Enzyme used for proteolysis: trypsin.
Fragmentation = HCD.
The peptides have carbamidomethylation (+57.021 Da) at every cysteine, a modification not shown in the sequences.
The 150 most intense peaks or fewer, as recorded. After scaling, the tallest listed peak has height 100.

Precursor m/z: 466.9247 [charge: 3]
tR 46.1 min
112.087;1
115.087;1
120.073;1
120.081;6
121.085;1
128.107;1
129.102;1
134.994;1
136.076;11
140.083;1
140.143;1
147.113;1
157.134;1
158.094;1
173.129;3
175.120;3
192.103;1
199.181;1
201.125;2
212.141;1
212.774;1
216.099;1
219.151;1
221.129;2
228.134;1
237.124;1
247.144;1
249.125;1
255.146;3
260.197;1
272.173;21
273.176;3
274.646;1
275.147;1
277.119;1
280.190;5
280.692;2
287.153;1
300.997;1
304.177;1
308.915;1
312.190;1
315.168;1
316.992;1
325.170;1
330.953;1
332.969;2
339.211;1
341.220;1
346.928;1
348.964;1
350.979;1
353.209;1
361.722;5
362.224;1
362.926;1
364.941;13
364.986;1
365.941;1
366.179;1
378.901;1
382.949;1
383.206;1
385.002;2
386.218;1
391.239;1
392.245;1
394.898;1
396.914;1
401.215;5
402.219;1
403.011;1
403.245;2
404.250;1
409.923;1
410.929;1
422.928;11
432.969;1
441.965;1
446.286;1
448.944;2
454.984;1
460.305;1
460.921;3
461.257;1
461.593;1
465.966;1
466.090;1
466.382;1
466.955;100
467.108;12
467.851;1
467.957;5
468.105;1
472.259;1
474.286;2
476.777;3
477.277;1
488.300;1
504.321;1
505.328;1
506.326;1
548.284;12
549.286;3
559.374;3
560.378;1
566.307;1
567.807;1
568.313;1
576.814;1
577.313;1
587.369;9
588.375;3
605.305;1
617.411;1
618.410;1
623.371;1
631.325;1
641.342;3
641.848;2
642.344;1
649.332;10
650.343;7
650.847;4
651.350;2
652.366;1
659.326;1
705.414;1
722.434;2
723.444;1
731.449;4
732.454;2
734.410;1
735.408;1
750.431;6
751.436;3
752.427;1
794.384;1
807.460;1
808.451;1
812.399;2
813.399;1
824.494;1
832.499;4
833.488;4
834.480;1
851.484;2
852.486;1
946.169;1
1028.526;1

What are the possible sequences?
1) VFRALYTFEPR (confidence 99%)

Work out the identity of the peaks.
y1 = 175.12 | y2 = 272.17 | y3 = 401.22 | y4 = 548.28 | y4 2+ = 274.65 | y5 = 649.33 | y5 2+ = 325.17 | y6 = 812.40 | y9 2+ = 576.81 | b2 = 247.14 | b3 = 403.25 | b4 = 474.29 | b5 = 587.37 | b6 = 750.43 | b7 = 851.48 | y1-NH3 = 158.09 | y2-NH3 = 255.15 | y3-H2O = 383.21 | y5-H2O = 631.33 | y6-H2O = 794.38 | y9-H2O 2+ = 567.81 | y10-H2O 2+ = 641.34 | b3-NH3 = 386.22 | a2 = 219.15 | a4 = 446.29 | a5 = 559.37 | a6 = 722.43 | parent-H2O 3+ = 460.92 | int(TF-CO) = 221.13 | int(TF) = 249.13 | int(FE) = 277.12 | int(FR) = 304.18 | int(FRAL) = 488.30 | imm(R-NH3) = 112.09 | imm(F) = 120.08 | imm(Y) = 136.08 | imm(F) isotope = 121.09 | y2 isotope = 273.18 | y4 2+ isotope = 275.15 | y3 isotope = 402.22 | b3 isotope = 404.25 | parent-H2O 3+ isotope = 461.26 | parent-H2O 3+ 2nd isotope = 461.59 | y4 isotope = 549.29 | a5 isotope = 560.38 | y9-H2O 2+ isotope = 568.31 | y9 2+ isotope = 577.31 | b5 isotope = 588.38 | y10-H2O 2+ isotope = 641.85 | y10-H2O 2+ 2nd isotope = 642.34 | a6 isotope = 723.44 | b6 isotope = 751.44 | y6 isotope = 813.40 | b7 isotope = 852.49

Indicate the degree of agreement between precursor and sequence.
That is an error of +4.8 ppm, since the calculated m/z is 466.9225.

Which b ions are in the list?
b2, b3, b4, b5, b6 and b7.